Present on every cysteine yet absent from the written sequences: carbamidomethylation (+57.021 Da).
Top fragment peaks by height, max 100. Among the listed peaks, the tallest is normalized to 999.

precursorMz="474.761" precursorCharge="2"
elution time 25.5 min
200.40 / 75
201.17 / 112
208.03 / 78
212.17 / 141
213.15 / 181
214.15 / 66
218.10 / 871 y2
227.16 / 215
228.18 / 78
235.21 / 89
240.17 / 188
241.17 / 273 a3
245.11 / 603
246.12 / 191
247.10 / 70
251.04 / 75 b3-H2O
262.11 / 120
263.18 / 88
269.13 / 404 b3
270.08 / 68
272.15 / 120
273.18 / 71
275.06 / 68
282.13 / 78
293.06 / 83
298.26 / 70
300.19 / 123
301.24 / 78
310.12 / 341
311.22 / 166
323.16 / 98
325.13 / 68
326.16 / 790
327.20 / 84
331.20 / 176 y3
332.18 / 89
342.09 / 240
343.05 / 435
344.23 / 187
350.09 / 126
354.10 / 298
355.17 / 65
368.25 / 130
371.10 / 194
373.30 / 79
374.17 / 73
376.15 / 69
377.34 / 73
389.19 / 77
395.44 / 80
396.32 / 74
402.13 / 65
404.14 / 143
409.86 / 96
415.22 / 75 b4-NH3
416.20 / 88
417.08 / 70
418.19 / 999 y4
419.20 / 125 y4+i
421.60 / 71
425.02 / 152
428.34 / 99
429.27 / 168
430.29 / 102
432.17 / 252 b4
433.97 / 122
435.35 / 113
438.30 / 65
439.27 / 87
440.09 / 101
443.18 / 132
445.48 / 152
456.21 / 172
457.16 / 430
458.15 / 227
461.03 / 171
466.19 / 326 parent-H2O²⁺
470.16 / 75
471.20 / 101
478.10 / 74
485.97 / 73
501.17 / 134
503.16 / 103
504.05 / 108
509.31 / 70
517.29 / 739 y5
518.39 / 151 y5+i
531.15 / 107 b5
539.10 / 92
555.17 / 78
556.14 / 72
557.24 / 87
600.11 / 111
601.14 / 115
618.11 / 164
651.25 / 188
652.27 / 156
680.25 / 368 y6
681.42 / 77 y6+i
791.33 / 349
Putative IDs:
* GT(-18.01)QYVSIAK | high
Modifications: dehydration on T2; Molecular formula: C43H69N11O13; Cleavages seen: 5 of 8; Neutral mass: 947.507 Da; Order not fixed by the main ion series: G1-Q3, A8-K9

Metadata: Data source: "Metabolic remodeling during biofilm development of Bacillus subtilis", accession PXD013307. Sample source (organism): Bacillus subtilis subsp. subtilis NCIB 3610 = ATCC 6051 = DSM 10. Proteolytic enzyme: trypsin. The experiment used HCD for fragmentation. Low-resolution MS/MS; allow 0.5 m/z on fragment masses.